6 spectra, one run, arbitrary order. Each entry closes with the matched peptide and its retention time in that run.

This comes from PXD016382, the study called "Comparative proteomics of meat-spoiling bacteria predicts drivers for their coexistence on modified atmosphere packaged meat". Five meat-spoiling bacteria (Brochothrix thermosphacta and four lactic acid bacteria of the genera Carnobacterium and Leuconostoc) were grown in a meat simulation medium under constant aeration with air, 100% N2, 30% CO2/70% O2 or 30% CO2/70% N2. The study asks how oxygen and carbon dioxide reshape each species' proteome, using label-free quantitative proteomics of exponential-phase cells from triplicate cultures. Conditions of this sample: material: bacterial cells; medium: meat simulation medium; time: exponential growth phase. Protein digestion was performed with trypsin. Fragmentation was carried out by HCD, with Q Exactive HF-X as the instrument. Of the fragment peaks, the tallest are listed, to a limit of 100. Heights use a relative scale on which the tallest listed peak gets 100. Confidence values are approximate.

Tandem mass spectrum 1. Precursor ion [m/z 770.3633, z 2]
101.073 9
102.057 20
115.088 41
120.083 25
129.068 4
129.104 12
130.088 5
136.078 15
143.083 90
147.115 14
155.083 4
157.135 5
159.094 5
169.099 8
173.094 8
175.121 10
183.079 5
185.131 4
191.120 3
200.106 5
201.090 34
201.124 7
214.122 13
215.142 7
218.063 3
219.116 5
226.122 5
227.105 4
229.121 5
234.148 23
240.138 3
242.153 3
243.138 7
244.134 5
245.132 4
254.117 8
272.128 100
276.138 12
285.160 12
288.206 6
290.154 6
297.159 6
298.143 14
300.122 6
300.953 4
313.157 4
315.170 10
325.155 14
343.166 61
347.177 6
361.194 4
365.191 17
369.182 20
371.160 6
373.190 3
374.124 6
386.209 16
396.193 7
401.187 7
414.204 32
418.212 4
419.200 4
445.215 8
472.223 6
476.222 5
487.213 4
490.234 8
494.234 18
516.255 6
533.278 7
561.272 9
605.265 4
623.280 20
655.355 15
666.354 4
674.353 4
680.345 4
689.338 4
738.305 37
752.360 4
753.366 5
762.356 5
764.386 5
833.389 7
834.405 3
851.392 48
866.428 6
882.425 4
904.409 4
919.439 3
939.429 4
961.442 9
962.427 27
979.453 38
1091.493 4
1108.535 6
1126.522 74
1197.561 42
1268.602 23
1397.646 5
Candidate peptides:
#1 AAEAAFQLDEEMSK	99%
Fragment matches:
147.12	y1+
234.15	y2+
365.19	y3+
494.23	y4+
623.28	y5+
738.31	y6+
851.39	y7+
979.45	y8+
490.23	y8++
1126.52	y9+
1197.56	y10+
1268.60	y11+
1397.65	y12+
143.08	b2+
272.13	b3+
343.17	b4+
414.20	b5+
561.27	b6+
689.34	b7+
129.10	y1-H2O+
130.09	y1-NH3+
347.18	y3-H2O+
476.22	y4-H2O+
605.27	y5-H2O+
833.39	y7-H2O+
961.44	y8-H2O+
962.43	y8-NH3+
254.12	b3-H2O+
325.16	b4-H2O+
396.19	b5-H2O+
115.09	a2+
244.13	a3+
315.17	a4+
386.21	a5+
533.28	a6+
173.09	AE-CO internal
183.08	AE-H2O internal
191.12	AF-CO internal
201.09	AE internal
201.12	LD-CO internal
219.12	AF internal
229.12	LD internal
242.15	QL internal
276.14	FQ internal
290.15	AAF internal
374.12	DEE internal
418.21	AAFQ internal
419.20	EAAF internal
487.21	LDEE internal
101.07	imm. Q
102.06	imm. E
120.08	imm. F
tR = 45.8 min

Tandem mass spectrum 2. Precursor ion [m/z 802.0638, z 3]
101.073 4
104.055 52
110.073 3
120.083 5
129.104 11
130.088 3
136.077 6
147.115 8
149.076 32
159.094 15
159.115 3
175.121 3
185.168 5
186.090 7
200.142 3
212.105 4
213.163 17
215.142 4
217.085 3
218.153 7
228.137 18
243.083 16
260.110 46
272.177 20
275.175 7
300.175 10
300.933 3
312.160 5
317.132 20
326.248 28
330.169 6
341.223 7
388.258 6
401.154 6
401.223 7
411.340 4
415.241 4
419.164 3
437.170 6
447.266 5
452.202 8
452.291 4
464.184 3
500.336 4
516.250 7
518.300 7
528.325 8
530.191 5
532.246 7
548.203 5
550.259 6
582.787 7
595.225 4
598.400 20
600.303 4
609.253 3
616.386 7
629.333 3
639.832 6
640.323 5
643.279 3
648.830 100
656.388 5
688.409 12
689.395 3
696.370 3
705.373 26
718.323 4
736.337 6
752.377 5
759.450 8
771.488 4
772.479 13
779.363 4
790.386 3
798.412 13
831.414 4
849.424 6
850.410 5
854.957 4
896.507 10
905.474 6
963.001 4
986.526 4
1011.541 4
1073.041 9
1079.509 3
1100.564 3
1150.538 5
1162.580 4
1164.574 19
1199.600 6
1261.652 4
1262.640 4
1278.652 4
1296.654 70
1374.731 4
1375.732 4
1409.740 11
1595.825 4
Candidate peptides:
#1 MQGYDTLWLPGMDHAGIATQAK	99%
Fragment matches:
147.12	y1+
218.15	y2+
447.27	y4+
518.30	y5+
688.41	y7+
759.45	y8+
896.51	y9+
1011.54	y10+
1199.60	y12+
600.30	y12++
1296.65	y13+
648.83	y13++
1409.74	y14+
705.37	y14++
1595.83	y15+
798.41	y15++
854.96	y16++
905.47	y17++
963.00	y18++
1073.04	y20++
260.11	b2+
317.13	b3+
595.23	b5+
129.10	y1-H2O+
130.09	y1-NH3+
200.14	y2-H2O+
1278.65	y13-H2O+
639.83	y13-H2O++
640.32	y13-NH3++
696.37	y14-H2O++
243.08	b2-NH3+
186.09	QG internal
215.14	TL internal
217.09	DT internal
272.18	LW-CO internal
300.18	LW internal
312.16	DTL-H2O internal
330.17	DTL internal
401.15	PGMD internal
401.22	TLW internal
437.17	GYDT internal
464.18	QGYD internal
516.25	DTLW internal
609.25	PGMDHA internal
101.07	imm. Q
104.06	imm. M
110.07	imm. H
136.08	imm. Y
159.09	imm. W
tR = 55.0 min

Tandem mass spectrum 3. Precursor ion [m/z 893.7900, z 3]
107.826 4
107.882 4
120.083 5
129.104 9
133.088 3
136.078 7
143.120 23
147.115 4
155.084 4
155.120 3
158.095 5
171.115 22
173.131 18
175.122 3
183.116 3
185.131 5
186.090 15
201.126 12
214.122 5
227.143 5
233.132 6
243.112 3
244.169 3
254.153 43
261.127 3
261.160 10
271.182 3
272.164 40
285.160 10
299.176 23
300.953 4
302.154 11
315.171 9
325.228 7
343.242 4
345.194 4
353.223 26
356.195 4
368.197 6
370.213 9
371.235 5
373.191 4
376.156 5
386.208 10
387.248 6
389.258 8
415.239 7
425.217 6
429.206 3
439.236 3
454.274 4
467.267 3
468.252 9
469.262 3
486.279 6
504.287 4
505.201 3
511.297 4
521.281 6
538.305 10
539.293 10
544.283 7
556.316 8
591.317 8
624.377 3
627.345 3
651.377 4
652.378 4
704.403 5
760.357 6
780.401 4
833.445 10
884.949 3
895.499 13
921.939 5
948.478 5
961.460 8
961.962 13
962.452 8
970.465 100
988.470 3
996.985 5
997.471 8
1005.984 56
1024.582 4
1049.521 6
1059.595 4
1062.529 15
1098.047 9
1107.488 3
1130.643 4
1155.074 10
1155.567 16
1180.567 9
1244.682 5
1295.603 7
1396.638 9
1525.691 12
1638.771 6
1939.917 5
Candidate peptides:
#1 GITVNAIAPGFIETDMTDELSDKNK	99%
Fragment matches:
147.12	y1+
261.16	y2+
389.26	y3+
504.29	y4+
591.32	y5+
704.40	y6+
833.45	y7+
948.48	y8+
1049.52	y9+
1180.57	y10+
1295.60	y11+
1396.64	y12+
1525.69	y13+
1638.77	y14+
921.94	y16++
1939.92	y17+
970.47	y17++
1005.98	y18++
1062.53	y19++
1098.05	y20++
1155.07	y21++
171.12	b2+
272.16	b3+
371.24	b4+
556.32	b6+
129.10	y1-H2O+
486.28	y4-H2O+
961.46	y17-H2O++
961.96	y17-NH3++
996.99	y18-H2O++
997.47	y18-NH3++
254.15	b3-H2O+
353.22	b4-H2O+
467.27	b5-H2O+
468.25	b5-NH3+
538.31	b6-H2O+
539.29	b6-NH3+
652.38	b7-NH3+
143.12	a2+
244.17	a3+
343.24	a4+
155.08	PG internal
158.10	NA-CO internal
173.13	TV-CO internal
183.12	TV-H2O internal
185.13	AI internal
186.09	NA internal
201.13	TV internal
214.12	VN internal
285.16	VNA internal
299.18	NAI internal
302.15	PGF internal
315.17	TVN internal
370.21	NAIA internal
373.19	APGF internal
386.21	TVNA internal
415.24	PGFI internal
544.28	PGFIE internal
120.08	imm. F
1155.57	y21++ isotope
tR = 57.8 min

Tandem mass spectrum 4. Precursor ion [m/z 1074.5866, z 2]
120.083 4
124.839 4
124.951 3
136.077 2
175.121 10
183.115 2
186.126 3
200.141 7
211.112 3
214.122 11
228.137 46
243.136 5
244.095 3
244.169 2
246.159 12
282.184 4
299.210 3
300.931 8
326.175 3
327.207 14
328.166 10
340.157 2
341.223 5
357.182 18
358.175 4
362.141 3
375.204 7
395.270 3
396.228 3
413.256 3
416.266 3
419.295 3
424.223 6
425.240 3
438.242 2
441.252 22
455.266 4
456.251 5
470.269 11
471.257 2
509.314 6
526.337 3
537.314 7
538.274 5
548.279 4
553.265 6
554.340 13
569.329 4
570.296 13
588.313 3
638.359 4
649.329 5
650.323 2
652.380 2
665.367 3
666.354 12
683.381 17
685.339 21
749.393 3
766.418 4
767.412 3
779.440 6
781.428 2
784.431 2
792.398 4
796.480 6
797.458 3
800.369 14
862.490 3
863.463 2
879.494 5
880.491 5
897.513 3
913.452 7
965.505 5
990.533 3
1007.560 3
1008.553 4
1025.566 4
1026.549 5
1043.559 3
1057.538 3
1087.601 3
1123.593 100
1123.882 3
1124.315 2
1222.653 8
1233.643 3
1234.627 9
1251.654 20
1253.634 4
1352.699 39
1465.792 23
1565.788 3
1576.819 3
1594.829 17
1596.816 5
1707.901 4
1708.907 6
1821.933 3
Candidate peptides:
#1 INVNLELTQPLLDFYEAR	99%
Fragment matches:
175.12	y1+
246.16	y2+
375.20	y3+
538.27	y4+
685.34	y5+
800.37	y6+
913.45	y7+
1026.55	y8+
1123.59	y9+
1251.65	y10+
1352.70	y11+
1465.79	y12+
1594.83	y13+
1707.90	y14+
228.14	b2+
327.21	b3+
441.25	b4+
554.34	b5+
683.38	b6+
897.51	b8+
1025.57	b9+
358.18	y3-NH3+
1233.64	y10-H2O+
1234.63	y10-NH3+
1576.82	y13-H2O+
211.11	b2-NH3+
424.22	b4-NH3+
537.31	b5-NH3+
665.37	b6-H2O+
666.35	b6-NH3+
779.44	b7-NH3+
880.49	b8-NH3+
1007.56	b9-H2O+
1008.55	b9-NH3+
200.14	a2+
299.21	a3+
413.26	a4+
526.34	a5+
186.13	NV-CO internal
214.12	NV internal
243.14	LE internal
328.17	NVN internal
357.18	NLE internal
456.25	VNLE internal
470.27	NLEL internal
749.39	PLLDFY internal
120.08	imm. F
136.08	imm. Y
1708.91	y14+ isotope
tR = 65.2 min

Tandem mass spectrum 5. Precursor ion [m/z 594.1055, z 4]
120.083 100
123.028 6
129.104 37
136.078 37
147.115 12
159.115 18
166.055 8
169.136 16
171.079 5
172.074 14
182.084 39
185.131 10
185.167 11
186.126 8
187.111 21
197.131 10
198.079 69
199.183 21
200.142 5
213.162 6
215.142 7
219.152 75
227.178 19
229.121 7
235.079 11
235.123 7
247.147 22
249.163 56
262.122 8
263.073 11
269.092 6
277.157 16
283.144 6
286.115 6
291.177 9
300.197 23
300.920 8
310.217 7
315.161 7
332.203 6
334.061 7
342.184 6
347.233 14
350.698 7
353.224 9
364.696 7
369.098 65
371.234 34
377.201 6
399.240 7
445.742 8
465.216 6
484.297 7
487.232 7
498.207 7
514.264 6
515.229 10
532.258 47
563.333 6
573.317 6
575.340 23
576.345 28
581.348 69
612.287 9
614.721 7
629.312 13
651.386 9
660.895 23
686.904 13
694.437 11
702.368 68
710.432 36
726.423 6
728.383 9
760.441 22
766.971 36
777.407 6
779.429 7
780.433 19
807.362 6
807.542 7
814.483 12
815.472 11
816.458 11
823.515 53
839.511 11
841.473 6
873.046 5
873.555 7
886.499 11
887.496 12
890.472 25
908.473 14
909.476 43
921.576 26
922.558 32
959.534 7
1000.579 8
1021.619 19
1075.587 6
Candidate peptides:
#1 FVGNNPVLLVGNKVDLLPHSLK	99%
Fragment matches:
147.12	y1+
347.23	y3+
484.30	y4+
581.35	y5+
291.18	y5++
694.44	y6+
1021.62	y9+
660.90	y12++
710.43	y13++
766.97	y14++
823.52	y15++
873.05	y16++
921.58	y17++
614.72	y17+++
247.15	b2+
532.26	b5+
629.31	b6+
728.38	b7+
841.47	b8+
129.10	y1-H2O+
563.33	y5-H2O+
515.23	b5-NH3+
612.29	b6-NH3+
219.15	a2+
310.22	PVL internal
399.24	VGNK internal
120.08	imm. F
873.56	y16++ isotope
tR = 56.0 min

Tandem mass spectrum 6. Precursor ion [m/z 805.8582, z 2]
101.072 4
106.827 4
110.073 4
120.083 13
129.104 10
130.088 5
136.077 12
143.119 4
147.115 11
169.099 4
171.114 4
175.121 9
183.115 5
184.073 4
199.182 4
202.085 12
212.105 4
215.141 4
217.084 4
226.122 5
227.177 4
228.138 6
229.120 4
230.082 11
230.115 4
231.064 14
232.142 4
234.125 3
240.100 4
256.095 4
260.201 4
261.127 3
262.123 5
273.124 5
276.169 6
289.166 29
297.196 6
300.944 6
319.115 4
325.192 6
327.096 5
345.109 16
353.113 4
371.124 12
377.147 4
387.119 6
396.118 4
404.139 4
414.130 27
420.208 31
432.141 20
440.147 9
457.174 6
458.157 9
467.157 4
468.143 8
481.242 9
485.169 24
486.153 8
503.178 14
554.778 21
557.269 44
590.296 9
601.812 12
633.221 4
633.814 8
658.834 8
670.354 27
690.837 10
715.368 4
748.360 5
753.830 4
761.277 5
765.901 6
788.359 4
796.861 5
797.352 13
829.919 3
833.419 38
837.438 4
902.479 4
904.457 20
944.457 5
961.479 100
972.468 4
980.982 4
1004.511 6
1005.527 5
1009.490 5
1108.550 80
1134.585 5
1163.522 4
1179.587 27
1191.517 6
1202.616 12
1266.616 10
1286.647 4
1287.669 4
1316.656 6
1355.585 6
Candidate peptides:
#1 DDNSAFGAYLHMGGR	90%
Fragment matches:
175.12	y1+
232.14	y2+
289.17	y3+
420.21	y4+
557.27	y5+
670.35	y6+
833.42	y7+
904.46	y8+
961.48	y9+
481.24	y9++
1108.55	y10+
554.78	y10++
1179.59	y11+
590.30	y11++
1266.62	y12+
633.81	y12++
690.84	y13++
231.06	b2+
345.11	b3+
432.14	b4+
503.18	b5+
1191.52	b11+
944.46	y9-NH3+
327.10	b3-H2O+
414.13	b4-H2O+
485.17	b5-H2O+
486.15	b5-NH3+
633.22	b6-NH3+
761.28	b8-NH3+
1163.52	a11+
796.86	parent-H2O++
797.35	parent-NH3++
184.07	NS-H2O internal
202.09	NS internal
230.08	DN internal
273.12	NSA internal
110.07	imm. H
120.08	imm. F
136.08	imm. Y
tR = 50.6 min